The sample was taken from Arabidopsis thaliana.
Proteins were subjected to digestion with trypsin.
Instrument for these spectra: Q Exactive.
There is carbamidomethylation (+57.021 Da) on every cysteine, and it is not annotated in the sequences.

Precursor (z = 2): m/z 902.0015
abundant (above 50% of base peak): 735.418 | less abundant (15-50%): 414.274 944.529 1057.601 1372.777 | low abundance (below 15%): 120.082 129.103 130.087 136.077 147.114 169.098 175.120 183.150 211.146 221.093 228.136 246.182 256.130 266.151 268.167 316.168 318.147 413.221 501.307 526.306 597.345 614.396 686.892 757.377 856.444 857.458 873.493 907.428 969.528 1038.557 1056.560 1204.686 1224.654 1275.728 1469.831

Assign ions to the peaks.
120.082 is F immonium; 129.103 is y1-H2O; 130.087 is y1-NH3; 136.077 is Y immonium; 147.114 is y1; 169.098 is PA internal; 183.150 is LP-CO internal; 211.146 is LP internal; 221.093 is b2; 246.182 is y2; 256.130 is SPA internal; 266.151 is PPA internal; 268.167 is GLP internal; 316.168 is b3-H2O; 413.221 is b4-H2O; 414.274 is y4; 501.307 is y5; 526.306 is PPAFL internal; 597.345 is PPAFLA internal; 614.396 is y6; 686.892 is y13++; 735.418 is y14++; 873.493 is y8; 944.529 is y9; 1204.686 is y11; 1275.728 is y12; 1372.777 is y13; 1469.831 is y14

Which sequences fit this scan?
YGLPPAFLACVLSPAVK
ID confidence: confident, 99%

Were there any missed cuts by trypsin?
No missed cleavages.

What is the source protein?
V-type proton ATPase subunit C (VHA-C, Q9SDS7), residues 309 to 325; the same sequence is also encoded elsewhere (other genes: 1).